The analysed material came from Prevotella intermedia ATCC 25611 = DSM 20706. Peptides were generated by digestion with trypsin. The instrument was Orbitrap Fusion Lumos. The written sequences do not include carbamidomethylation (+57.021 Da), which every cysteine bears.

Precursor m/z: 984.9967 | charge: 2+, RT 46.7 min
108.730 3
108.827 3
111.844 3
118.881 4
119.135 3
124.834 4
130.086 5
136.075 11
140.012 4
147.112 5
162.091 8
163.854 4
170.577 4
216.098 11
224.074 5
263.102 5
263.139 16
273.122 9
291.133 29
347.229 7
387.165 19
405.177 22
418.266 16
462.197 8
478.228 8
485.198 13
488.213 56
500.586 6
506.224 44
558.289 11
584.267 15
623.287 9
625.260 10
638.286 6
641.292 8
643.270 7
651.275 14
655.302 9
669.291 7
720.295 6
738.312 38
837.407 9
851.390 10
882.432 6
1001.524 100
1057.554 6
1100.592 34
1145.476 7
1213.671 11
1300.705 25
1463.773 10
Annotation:
mz,ion
147.112,y1 +K
347.229,y3 +TV
418.266,y4 +A
1001.524,y10
1100.592,y11 +V
1213.671,y12 +I
1300.705,y13 +S
1463.773,y14 +Y
291.133,b2 +[Delta:H(2)C(2)]-YT
405.177,b3 +N
506.224,b4 +T
669.291,b5 +Y
130.086,y1-NH3
273.122,b2-H2O
387.165,b3-H2O
488.213,b4-H2O
651.275,b5-H2O
738.312,b6-H2O
851.390,b7-H2O
162.091,a1
263.139,a2
478.228,a4
641.292,a5
216.098,internal-TN
485.198,internal-PSDNA
584.267,internal-PSDNAV
136.075,Imm-Y
Best candidate: [Delta:H(2)C(2)]-YTNTYSIVPSDNAVATVK
Match confidence: 90%
Other possibilities: -
Precursor error: -2.6 ppm; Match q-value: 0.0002